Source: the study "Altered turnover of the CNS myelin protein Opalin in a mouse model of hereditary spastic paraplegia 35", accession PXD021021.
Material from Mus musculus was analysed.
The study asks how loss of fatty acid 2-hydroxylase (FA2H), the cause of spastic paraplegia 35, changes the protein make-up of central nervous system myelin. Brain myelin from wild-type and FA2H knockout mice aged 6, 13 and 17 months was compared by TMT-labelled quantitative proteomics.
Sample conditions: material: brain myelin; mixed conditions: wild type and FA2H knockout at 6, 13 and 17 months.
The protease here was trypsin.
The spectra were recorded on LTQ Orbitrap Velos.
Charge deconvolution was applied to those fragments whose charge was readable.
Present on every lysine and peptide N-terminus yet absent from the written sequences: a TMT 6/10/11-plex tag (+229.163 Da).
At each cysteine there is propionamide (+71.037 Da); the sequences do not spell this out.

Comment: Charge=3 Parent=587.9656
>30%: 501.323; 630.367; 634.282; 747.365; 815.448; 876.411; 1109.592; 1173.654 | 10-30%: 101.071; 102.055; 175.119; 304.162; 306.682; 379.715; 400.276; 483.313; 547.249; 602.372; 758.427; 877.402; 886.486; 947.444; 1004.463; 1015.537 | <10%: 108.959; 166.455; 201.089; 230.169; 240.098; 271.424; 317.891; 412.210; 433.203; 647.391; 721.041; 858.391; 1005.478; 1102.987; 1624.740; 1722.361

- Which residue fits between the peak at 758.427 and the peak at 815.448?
  The spacing of 57.021 matches glycine (G), whose residue mass is 57.021.

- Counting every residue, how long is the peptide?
  Peptide length = 14 residues.

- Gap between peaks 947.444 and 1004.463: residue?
  The residue matching the gap of 57.019 is glycine (G), residue mass 57.021.

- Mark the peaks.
  101.07 = Q immonium, 102.06 = E immonium, 175.12 = y(1)+, 201.09 = int AE, 230.17 = tag ion, 304.16 = y(2)+, 400.28 = b(2)+, 433.20 = y(3)+, 483.31 = b(3)-H2O+, 501.32 = b(3)+, 547.25 = y(4)+, 602.37 = a(4)+, 630.37 = b(4)+, 634.28 = y(5)+, 747.37 = y(6)+, 758.43 = b(5)+, 815.45 = b(6)+, 858.39 = y(7)-H2O+, 876.41 = y(7)+, 886.49 = b(7)+, 947.44 = y(8)+, 1004.46 = y(9)+

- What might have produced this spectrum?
  - AVTEQGAELSNEER, secure, 99%

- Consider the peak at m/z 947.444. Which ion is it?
  The ion at m/z 947.444 is y(8)+, corresponding to the last 8 residues (AELSNEER), charge 1+.

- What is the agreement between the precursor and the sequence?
  The expected m/z is 587.9654, making the error +0.3 ppm.

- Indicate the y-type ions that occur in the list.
  y1, y2, y3, y4, y5, y6, y7, y8 and y9.